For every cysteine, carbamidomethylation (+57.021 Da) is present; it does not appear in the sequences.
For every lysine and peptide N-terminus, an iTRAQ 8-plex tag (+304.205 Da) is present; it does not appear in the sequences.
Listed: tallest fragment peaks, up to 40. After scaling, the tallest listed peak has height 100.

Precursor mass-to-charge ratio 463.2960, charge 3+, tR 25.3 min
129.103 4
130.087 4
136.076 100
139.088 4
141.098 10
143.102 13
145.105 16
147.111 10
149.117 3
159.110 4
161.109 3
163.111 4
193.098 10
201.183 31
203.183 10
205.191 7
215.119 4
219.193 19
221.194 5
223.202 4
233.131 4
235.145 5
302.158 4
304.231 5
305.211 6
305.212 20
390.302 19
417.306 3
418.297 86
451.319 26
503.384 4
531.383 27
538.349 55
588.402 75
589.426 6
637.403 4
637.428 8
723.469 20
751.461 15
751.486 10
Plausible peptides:
#1 LLGYVSK (confidence 0.99)
Modified residues: only the fixed ones
Formula: C51[13C]14H110N14[15N]2O16
Calculated monoisotopic mass: 1386.8696 Da
Explained intensity: 67%
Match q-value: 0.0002
Order taken from the database: none
Assignments:
136.076 immonium Y
418.297 b1
588.402 b3
538.349 y2
531.383 b2
451.319 y1
305.212 tag ion
723.469 a4
390.302 a1
751.461 b4
503.384 a2

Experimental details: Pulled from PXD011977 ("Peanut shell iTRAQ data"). Sample origin: Arachis hypogaea. The sample: run type: fraction series; material: shell; extract: high-pH reversed-phase peptide fraction; itraq channels: mixed treatment conditions. Peptides were generated by digestion with trypsin. Instrument used: TripleTOF 5600.